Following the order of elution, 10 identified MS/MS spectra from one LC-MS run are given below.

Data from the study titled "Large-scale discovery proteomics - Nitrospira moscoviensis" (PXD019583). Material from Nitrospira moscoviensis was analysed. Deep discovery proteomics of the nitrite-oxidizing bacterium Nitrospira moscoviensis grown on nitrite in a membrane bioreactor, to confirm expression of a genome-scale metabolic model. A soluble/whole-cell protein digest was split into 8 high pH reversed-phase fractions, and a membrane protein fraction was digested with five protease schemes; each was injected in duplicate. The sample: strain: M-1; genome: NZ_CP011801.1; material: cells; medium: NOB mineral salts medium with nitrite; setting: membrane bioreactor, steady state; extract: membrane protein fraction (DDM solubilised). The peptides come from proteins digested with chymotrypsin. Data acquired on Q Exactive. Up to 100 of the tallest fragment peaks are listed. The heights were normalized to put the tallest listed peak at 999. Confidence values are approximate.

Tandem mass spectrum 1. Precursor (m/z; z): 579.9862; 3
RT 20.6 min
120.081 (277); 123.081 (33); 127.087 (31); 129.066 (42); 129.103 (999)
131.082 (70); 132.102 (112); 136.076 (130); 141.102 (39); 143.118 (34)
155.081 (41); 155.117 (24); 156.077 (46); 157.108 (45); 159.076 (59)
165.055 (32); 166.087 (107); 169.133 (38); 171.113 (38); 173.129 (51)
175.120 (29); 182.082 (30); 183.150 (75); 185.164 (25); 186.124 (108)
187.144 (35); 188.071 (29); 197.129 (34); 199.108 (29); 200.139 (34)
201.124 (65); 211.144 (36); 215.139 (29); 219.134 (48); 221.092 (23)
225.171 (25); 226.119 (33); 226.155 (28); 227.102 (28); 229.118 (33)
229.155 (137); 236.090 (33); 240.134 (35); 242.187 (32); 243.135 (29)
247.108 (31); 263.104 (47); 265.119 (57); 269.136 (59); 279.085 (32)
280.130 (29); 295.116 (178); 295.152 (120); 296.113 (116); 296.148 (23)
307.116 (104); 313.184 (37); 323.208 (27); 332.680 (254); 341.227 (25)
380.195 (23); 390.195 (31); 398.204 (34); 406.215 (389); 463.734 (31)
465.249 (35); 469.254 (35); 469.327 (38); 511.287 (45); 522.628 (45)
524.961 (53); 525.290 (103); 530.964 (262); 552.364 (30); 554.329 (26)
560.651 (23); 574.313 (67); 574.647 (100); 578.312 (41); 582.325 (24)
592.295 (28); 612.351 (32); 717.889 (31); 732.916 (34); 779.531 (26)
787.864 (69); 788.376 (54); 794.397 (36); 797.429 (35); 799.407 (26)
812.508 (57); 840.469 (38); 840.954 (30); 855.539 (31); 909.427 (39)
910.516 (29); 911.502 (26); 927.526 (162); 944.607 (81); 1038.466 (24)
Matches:
- RLAKTLEDGERFRF (99%)
Monoisotopic mass: 1736.9322 Da
Residues whose order the peaks leave open: R1-A3, T5-E7, G9-E10, F12-R13
Peak annotations:
166.087  y1
469.254  y3
313.184  y4^2
406.215  y6^2
463.734  y7^2
341.227  b3
469.327  b4
812.508  b7
927.526  b8
794.397  y6-NH3
909.427  y7-NH3
1038.466  y8-NH3
127.087  b2-NH3^2
552.364  b5-H2O
910.516  b8-NH3
574.313  precursor-NH3^3
120.081  Imm-F
574.647  precursor-NH3^3 iso1

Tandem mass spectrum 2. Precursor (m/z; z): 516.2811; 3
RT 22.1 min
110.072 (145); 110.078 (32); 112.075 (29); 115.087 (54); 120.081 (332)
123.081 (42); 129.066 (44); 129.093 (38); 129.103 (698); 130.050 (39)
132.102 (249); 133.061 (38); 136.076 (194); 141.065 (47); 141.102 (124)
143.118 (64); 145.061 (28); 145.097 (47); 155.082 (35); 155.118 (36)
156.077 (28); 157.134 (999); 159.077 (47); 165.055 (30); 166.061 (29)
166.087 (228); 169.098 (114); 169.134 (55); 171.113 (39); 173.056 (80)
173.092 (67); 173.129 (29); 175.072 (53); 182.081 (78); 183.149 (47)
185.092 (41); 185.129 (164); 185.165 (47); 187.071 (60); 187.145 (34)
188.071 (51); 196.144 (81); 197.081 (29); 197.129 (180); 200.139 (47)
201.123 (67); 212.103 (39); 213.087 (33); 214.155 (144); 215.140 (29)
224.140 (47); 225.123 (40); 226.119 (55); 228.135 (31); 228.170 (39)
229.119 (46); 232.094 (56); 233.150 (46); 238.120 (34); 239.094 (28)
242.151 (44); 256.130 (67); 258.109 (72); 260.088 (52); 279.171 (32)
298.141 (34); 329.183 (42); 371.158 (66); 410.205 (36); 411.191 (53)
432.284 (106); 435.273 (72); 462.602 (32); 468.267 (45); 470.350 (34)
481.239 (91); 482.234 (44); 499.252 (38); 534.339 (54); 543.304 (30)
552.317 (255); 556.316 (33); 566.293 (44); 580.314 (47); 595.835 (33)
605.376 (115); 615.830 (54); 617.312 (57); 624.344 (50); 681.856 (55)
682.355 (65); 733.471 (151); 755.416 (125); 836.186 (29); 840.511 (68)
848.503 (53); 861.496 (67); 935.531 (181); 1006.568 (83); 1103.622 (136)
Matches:
- AIDGSPASDKAVRFL (99%)
Monoisotopic mass: 1545.8151 Da
Residues whose order the peaks leave open: A1-I2
Peak annotations:
132.102  y1
279.171  y2
435.273  y3
534.339  y4
605.376  y5
733.471  y6
848.503  y7
935.531  y8
468.267  y8^2
1006.568  y9
1103.622  y10
552.317  y10^2
595.835  y11^2
624.344  y12^2
681.856  y13^2
185.129  b2
543.304  y10-H2O^2
615.830  y12-NH3^2
157.134  a2
238.120  int(SPA-H2O)
256.130  int(SPA)
260.088  int(DGS)
371.158  int(PASD)
499.252  int(PASDK)
120.081  Imm-F
682.355  y13^2 iso1

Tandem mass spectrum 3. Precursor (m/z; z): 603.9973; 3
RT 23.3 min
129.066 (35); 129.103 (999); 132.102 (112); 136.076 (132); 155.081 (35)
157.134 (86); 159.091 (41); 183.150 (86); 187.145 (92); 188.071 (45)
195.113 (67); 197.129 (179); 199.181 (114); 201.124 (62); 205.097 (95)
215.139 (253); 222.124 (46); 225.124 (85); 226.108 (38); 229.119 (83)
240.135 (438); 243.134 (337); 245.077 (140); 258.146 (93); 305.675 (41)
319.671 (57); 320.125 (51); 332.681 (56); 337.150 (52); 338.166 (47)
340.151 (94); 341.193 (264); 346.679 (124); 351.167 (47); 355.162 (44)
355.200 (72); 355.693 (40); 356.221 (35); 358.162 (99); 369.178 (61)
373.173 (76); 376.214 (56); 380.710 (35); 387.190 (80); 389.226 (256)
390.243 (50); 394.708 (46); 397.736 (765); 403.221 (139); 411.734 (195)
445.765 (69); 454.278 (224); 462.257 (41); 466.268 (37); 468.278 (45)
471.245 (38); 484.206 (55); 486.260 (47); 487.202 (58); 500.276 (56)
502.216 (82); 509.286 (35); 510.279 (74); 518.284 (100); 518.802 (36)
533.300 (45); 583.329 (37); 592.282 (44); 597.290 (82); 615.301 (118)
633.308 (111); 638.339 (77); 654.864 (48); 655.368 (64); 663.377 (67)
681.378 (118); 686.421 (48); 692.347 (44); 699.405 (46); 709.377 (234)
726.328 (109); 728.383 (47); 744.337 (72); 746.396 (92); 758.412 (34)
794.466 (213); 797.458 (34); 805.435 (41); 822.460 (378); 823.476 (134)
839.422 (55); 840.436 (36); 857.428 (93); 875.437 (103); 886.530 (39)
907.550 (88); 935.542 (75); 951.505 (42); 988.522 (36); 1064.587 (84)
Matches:
- [Gln->pyro-Glu]-QKNRQALIELDEKEL (99%)
Monoisotopic mass: 1808.9632 Da
Residues whose order the peaks leave open: Q1-K2, N3-R4, E12-E14
Peak annotations:
132.102  y1
518.284  y4
633.308  y5
746.396  y6
875.437  y7
988.522  y8
240.135  b2
510.279  b4
638.339  b5
319.671  b5^2
709.377  b6
822.460  b7
411.734  b7^2
935.542  b8
468.278  b8^2
1064.587  b9
243.134  y2-H2O
500.276  y4-H2O
615.301  y5-H2O
728.383  y6-H2O
857.428  y7-H2O
222.124  b2-H2O
337.150  b3-NH3
692.347  b6-NH3
346.679  b6-NH3^2
805.435  b7-NH3
403.221  b7-NH3^2
681.378  a6
794.466  a7
907.550  a8
340.151  int(ELD-H2O)
355.162  int(DEK-H2O)
356.221  int(LIE)
358.162  int(ELD)
369.178  int(EKE-H2O)
373.173  int(DEK)
387.190  int(EKE)
471.245  int(IELD)
486.260  int(LDEK)
487.202  int(ELDE)
502.216  int(DEKE)

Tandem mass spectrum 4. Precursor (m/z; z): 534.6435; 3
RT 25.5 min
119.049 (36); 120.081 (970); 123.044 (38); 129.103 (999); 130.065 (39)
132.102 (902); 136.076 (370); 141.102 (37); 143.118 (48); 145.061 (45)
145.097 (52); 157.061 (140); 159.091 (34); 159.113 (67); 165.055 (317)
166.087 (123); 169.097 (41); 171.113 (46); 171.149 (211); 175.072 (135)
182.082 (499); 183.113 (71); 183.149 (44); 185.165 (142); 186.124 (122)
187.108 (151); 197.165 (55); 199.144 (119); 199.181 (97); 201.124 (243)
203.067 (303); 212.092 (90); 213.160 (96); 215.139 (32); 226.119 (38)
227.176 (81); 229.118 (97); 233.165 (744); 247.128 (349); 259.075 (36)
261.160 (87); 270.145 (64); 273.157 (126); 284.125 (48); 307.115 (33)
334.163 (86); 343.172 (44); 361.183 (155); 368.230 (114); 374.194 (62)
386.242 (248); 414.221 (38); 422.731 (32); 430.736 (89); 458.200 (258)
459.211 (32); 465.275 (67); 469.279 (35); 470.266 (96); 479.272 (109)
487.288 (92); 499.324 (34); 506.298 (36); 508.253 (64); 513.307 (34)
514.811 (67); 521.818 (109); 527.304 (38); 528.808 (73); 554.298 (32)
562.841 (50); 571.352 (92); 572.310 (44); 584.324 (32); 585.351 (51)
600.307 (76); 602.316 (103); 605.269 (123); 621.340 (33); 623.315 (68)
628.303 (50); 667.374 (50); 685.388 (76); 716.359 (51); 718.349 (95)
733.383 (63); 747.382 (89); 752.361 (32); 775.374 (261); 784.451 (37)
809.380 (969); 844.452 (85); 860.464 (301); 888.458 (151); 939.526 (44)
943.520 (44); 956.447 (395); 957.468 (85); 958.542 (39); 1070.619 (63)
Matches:
- SGKLTDNKLIVVSDL (99%)
Monoisotopic mass: 1600.9036 Da
Residues whose order the peaks leave open: S1-G2
Peak annotations:
132.102  y1
247.128  y2
334.163  y3
145.061  b2
273.157  b3
386.242  b4
487.288  b5
602.316  b6
716.359  b7
844.452  b8
422.731  b8^2
479.272  b9^2
1070.619  b10
585.351  b11^2
229.118  y2-H2O
368.230  b4-H2O
469.279  b5-H2O
470.266  b5-NH3
414.221  b8-NH3^2
939.526  b9-H2O
527.304  b10-NH3^2

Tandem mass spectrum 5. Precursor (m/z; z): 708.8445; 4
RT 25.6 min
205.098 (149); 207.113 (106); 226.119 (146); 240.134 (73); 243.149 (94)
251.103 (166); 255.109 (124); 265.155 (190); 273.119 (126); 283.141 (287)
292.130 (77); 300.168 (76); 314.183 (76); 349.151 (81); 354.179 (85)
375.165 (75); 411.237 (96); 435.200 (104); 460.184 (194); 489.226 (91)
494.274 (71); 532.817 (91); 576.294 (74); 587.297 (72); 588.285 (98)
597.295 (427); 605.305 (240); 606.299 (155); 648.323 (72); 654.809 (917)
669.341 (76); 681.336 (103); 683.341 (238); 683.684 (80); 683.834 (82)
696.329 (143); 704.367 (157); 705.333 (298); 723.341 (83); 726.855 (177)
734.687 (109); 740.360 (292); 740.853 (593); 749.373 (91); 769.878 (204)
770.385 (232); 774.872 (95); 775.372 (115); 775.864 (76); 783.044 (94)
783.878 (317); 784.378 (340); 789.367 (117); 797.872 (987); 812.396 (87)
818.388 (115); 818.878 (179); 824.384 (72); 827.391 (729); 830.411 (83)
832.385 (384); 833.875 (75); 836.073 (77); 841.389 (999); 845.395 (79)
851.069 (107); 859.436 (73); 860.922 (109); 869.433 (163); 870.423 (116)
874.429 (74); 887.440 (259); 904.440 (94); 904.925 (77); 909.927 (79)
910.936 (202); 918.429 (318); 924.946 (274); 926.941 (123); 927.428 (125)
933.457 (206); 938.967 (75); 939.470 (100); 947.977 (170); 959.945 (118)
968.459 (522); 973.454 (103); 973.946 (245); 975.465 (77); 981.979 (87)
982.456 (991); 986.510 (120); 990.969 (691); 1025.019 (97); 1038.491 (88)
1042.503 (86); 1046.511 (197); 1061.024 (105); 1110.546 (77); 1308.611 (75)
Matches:
- DYRFVGARNNDTANSPGQKQGSFGVF (99%)
Monoisotopic mass: 2831.3376 Da
Residues whose order the peaks leave open: D1-R3, F4-V5, G6-N10, P16-G17, Q20-G24, V25-F26
Peak annotations:
265.155  y2
576.294  y11^2
435.200  b3
681.336  b5
597.295  b10^2
1308.611  b11
654.809  b11^2
705.333  b12^2
740.853  b13^2
797.872  b14^2
841.389  b15^2
918.429  b17^2
982.456  b18^2
1046.511  b19^2
723.341  y7-H2O
588.285  b10-H2O^2
696.329  b12-H2O^2
789.367  b14-NH3^2
832.385  b15-H2O^2
973.454  b18-H2O^2
973.946  b18-NH3^2
251.103  a2
205.098  int(FG)
255.109  int(ANS-H2O)
273.119  int(ANS)
283.141  int(PGQ)
292.130  int(GSF)
314.183  int(GQK)
349.151  int(GSFG)
411.237  int(PGQK)

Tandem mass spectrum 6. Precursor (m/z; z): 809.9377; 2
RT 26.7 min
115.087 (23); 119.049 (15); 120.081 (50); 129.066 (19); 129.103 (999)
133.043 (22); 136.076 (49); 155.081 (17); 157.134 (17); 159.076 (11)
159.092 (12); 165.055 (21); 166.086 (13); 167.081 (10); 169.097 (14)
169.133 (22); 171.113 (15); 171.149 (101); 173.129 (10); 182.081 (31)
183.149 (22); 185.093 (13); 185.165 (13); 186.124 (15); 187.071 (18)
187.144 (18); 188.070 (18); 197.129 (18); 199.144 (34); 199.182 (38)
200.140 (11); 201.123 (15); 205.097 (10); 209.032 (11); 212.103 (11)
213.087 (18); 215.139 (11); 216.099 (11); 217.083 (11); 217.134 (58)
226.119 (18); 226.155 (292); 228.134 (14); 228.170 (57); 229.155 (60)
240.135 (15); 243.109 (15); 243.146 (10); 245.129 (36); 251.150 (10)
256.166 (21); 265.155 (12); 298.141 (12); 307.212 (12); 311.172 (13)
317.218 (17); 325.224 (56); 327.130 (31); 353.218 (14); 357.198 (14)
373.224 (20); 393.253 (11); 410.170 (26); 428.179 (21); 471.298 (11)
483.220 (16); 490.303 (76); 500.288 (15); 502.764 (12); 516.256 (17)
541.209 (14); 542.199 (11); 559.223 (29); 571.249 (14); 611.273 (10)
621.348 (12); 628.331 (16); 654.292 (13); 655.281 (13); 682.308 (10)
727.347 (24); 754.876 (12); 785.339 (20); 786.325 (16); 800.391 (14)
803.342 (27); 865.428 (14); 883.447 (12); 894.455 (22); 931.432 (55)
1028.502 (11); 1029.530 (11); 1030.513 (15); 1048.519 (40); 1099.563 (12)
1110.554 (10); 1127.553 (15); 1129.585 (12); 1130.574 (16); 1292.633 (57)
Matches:
- VVKPFPDNTMPKVF (90%)
Monoisotopic mass: 1617.8589 Da
Residues whose order the peaks leave open: P4-F5, P6-T9
Peak annotations:
166.086  y1
265.155  y2
393.253  y3
490.303  y4
621.348  y5
1048.519  y9
1292.633  y11
199.144  b2
1129.585  b10
1030.513  y9-H2O
516.256  y9-NH3^2
171.149  a2
120.081  Imm-F

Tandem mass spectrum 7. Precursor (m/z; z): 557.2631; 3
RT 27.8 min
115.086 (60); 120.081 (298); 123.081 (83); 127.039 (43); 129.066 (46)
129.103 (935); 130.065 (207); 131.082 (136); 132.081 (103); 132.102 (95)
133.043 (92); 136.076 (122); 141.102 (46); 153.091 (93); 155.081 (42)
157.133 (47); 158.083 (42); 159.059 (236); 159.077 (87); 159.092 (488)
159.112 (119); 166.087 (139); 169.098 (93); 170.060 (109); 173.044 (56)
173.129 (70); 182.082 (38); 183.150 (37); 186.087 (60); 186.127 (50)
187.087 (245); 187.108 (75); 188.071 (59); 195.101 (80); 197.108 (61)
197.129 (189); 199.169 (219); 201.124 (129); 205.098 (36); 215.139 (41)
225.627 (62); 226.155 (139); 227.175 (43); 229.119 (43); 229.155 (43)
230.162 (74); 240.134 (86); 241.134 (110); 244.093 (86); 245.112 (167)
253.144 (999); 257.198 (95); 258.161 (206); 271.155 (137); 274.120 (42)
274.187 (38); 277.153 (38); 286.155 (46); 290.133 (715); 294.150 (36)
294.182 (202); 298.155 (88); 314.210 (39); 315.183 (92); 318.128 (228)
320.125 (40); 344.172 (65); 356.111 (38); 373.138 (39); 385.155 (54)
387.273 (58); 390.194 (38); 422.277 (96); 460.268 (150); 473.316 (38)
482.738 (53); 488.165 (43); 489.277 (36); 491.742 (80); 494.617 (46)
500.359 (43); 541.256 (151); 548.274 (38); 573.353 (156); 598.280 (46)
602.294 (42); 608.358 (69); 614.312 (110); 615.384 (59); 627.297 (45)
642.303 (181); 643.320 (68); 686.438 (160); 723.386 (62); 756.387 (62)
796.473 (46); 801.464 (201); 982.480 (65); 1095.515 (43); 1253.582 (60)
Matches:
- MWVSANEEDWKKF (98%)
Monoisotopic mass: 1668.7606 Da
Residues whose order the peaks leave open: M1-W2, S4-A5, N6-E8
Peak annotations:
166.087  y1
294.182  y2
422.277  y3
608.358  y4
723.386  y5
1095.515  y8
1253.582  y10
627.297  y10^2
318.128  b2
277.153  y2-NH3
290.133  a2
373.138  int(NEE)
488.165  int(NEED)
120.081  Imm-F
159.092  Imm-W

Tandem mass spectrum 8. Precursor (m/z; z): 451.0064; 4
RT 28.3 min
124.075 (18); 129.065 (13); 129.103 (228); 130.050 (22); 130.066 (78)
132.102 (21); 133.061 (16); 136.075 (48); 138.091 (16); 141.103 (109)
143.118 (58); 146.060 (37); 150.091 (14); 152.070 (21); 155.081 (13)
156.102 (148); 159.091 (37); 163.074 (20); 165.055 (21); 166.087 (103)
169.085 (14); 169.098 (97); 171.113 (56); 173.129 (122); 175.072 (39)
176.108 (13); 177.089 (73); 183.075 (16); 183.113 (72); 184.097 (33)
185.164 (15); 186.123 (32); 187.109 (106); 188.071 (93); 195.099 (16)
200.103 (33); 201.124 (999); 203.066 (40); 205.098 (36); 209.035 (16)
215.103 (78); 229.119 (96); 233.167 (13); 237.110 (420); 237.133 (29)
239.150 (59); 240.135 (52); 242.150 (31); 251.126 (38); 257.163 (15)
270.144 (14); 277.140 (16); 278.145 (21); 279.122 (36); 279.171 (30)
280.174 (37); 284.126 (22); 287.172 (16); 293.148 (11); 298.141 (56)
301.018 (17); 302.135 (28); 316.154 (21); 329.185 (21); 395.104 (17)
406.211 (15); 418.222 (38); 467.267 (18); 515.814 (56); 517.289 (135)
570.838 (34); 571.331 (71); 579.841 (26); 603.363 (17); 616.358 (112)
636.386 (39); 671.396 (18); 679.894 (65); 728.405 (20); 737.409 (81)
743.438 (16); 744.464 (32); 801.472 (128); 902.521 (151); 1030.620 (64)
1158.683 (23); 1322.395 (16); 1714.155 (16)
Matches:
- DIVDSLQKTGKVVRGW (99%)
Monoisotopic mass: 1799.9894 Da
Residues whose order the peaks leave open: D1-I2, G10-K11, R14-G15
Peak annotations:
205.098  y1
418.222  y3
517.289  y4
616.358  y5
801.472  y7
902.521  y8
1030.620  y9
515.814  y9^2
1158.683  y10
579.841  y10^2
636.386  y11^2
679.894  y12^2
737.409  y13^2
229.119  b2
570.838  y10-H2O^2
571.331  y10-NH3^2
728.405  y13-H2O^2
201.124  a2
175.072  int(DS-CO)
186.123  int(GK)
187.109  int(VD-CO)
203.066  int(DS)
215.103  int(VD)
242.150  int(LQ)
257.163  int(QK)
284.126  int(VDS-H2O)
287.172  int(KTG)
298.141  int(DSL-H2O)
302.135  int(VDS)
316.154  int(DSL)
329.185  int(SLQ)
159.091  Imm-W

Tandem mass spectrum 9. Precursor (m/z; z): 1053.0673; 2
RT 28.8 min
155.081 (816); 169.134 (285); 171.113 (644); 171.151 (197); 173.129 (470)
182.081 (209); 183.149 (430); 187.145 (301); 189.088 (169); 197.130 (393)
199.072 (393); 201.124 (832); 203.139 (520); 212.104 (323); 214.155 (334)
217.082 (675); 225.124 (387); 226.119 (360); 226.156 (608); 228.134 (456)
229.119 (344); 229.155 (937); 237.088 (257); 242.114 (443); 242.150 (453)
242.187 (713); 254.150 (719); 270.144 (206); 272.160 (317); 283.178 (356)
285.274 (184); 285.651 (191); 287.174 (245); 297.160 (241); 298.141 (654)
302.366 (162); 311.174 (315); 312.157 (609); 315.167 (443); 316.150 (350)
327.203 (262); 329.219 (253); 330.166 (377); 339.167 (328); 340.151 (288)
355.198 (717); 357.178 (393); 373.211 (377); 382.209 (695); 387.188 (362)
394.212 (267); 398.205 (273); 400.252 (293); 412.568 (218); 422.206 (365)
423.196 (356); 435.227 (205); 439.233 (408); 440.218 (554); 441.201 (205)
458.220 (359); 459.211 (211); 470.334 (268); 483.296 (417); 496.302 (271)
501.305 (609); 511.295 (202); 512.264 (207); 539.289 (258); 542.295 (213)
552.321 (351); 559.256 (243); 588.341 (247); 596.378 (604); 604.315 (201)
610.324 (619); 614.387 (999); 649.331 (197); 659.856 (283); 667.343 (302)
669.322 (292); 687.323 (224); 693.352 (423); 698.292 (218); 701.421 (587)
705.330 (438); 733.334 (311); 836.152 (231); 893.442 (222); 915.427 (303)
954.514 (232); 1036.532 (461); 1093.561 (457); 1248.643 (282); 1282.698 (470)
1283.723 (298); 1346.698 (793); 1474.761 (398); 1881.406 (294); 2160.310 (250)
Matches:
- LKSATISSTM[Oxidation]GPGVQLDTVAL (99%)
Monoisotopic mass: 2104.1086 Da
Residues whose order the peaks leave open: L1-K2, S8-M10, P12-V14, L16-V19, A20-L21
Peak annotations:
203.139  y2
242.187  b2
329.219  b3
400.252  b4
501.305  b5
614.387  b6
701.421  b7
1036.532  b10
1093.561  b11
1346.698  b14
1474.761  b15
483.296  b5-H2O
596.378  b6-H2O
1282.698  b14-CH4SO

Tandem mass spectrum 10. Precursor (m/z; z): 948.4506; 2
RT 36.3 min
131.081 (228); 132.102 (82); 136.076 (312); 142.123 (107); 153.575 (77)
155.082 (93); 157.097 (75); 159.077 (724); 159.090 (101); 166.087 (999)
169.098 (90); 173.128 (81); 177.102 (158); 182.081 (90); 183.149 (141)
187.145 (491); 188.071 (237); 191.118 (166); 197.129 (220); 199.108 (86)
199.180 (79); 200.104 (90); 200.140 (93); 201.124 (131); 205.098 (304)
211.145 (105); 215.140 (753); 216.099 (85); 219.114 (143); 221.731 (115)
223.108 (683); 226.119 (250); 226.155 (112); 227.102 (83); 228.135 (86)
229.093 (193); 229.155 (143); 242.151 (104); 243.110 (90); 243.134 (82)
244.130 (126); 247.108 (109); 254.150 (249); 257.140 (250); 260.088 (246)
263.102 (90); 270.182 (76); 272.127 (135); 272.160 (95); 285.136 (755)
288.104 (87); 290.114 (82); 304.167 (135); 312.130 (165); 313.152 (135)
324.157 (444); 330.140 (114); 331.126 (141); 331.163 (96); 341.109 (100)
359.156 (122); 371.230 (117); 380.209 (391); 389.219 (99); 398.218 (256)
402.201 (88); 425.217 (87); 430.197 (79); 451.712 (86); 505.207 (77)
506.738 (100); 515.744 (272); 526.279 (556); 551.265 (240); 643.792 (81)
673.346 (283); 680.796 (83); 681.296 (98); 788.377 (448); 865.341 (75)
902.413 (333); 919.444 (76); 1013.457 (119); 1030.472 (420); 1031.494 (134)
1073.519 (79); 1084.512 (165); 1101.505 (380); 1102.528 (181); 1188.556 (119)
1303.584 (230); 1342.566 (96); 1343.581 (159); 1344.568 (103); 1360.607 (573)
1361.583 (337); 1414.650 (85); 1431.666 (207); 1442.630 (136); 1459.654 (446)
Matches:
- HFLQFDNQASDGVITGF (99%)
Monoisotopic mass: 1894.8850 Da
Residues whose order the peaks leave open: H1-F2
Peak annotations:
166.087  y1
223.108  y2
324.157  y3
285.136  b2
398.218  b3
526.279  b4
673.346  b5
788.377  b6
902.413  b7
1030.472  b8
515.744  b8^2
1101.505  b9
551.265  b9^2
1188.556  b10
1303.584  b11
1360.607  b12
680.796  b12^2
1459.654  b13
205.098  y2-H2O
380.209  b3-H2O
1013.457  b8-NH3
506.738  b8-H2O^2
1342.566  b12-H2O
1343.581  b12-NH3
1442.630  b13-NH3
257.140  a2
1073.519  a9
1431.666  a13
131.081  int(AS-CO)
157.097  int(GV)
159.077  int(AS)
187.145  int(IT-CO)
197.129  int(IT-H2O)
200.104  int(QA)
215.140  int(IT)
242.151  int(LQ)
243.110  int(NQ)
254.150  int(ITG-H2O)
260.088  int(SDG)
263.102  int(FD)
270.182  int(GVI)
272.127  int(DGV)
272.160  int(ITG)
331.126  int(ASDG)
359.156  int(SDGV)
371.230  int(GVIT)
389.219  int(FLQ)
505.207  int(QFDN)
681.296  b12^2 iso1